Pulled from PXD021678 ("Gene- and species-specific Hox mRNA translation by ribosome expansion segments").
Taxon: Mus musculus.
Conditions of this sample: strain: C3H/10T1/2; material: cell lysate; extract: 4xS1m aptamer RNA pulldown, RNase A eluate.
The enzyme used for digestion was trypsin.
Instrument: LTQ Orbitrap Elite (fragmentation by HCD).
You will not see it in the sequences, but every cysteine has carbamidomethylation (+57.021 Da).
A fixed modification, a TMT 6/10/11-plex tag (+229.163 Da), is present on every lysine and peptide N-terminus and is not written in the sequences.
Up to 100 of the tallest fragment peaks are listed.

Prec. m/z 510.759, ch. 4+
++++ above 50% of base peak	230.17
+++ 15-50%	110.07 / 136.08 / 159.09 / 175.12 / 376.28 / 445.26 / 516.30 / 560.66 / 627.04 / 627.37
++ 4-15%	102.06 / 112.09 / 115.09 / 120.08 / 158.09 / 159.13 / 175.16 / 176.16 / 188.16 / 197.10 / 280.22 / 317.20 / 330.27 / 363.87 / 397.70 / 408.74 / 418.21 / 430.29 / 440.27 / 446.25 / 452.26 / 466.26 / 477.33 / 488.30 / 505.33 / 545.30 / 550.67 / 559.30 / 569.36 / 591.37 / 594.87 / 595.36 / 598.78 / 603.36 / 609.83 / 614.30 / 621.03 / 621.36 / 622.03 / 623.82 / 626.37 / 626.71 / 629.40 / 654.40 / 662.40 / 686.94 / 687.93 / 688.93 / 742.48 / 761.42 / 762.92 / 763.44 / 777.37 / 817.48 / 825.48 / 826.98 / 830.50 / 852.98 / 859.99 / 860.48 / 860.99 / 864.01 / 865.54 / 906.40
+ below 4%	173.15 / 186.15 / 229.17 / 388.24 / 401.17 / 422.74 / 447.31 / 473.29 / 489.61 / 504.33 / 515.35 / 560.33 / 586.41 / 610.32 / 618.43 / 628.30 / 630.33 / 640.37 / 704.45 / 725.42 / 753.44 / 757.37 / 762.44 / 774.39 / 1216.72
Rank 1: SLREESWEYGRNER
Confidence: 0.99
Other candidates: none close
Mods: only the fixed ones; Matched intensity: 32%; Backbone bonds with an ion: 8 of 13; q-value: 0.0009; Protein: Putative RNA-binding protein Luc7-like 1 (Luc7l, Q9CYI4); Residues: 331-344; Stretches of unproven order: R3-E5, Y9-R11, N12-E13
Peak assignments: 175.12 (y1); 418.21 (y3); 397.70 (y6^2); 598.78 (y9^2); 317.20 (b1); 430.29 (b2); 422.74 (b5^2); 466.26 (b6^2); 559.30 (b7^2); 623.82 (b8^2); 158.09 (y1-17); 614.30 (y5-17); 777.37 (y6-17); 906.40 (y7-17); 569.36 (b3-17); 102.06 (imm(E)); 112.09 (imm(R-17)); 136.08 (imm(Y)); 159.09 (imm(W)); 230.17 (whole tag)